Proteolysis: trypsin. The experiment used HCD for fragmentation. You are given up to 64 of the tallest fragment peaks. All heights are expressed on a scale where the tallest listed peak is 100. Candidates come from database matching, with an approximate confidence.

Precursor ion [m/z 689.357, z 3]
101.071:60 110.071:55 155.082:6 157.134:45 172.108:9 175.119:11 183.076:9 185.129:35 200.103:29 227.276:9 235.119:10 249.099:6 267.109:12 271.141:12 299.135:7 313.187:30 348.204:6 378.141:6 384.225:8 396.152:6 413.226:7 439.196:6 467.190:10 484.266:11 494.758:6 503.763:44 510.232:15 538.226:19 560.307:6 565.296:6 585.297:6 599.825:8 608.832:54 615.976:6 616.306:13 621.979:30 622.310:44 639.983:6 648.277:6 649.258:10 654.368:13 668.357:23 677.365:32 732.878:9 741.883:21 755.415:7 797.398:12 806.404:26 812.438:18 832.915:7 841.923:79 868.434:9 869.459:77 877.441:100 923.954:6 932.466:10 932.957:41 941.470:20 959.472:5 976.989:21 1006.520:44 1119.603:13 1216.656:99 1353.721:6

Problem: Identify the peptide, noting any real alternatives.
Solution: LAQAAEEHPLHGGTGIAHTR - very high

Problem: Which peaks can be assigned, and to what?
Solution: y1 175.119; y3 413.226; y4 484.266; y6 654.368; y7 755.415; y8 812.438; y9 869.459; y10 1006.520; y10^2 503.763; y11 1119.603; y11^2 560.307; y12 1216.656; y12^2 608.832; y13 1353.721; y13^2 677.365; y14^2 741.883; y15^2 806.404; y16^2 841.923; y17^2 877.441; y17^3 585.297; y18^2 941.470; y19^2 976.989; b2 185.129; b3 313.187; b4 384.225; y10-H2O^2 494.758; y12-H2O^2 599.825; y13-H2O^2 668.357; y14-H2O^2 732.878; y15-H2O^2 797.398; y16-H2O^2 832.915; y17-H2O^2 868.434; y18-H2O^2 932.466; y18-NH3^2 932.957; a2 157.134; internal-AQ-CO 172.108; internal-AQ 200.103; internal-HP 235.119; internal-EH-H2O 249.099; internal-EH 267.109; internal-AQA 271.141; internal-HPL 348.204; internal-EEH-H2O 378.141; internal-EEH 396.152; internal-AEEH 467.190; imm(Q) 101.071; imm(H) 110.071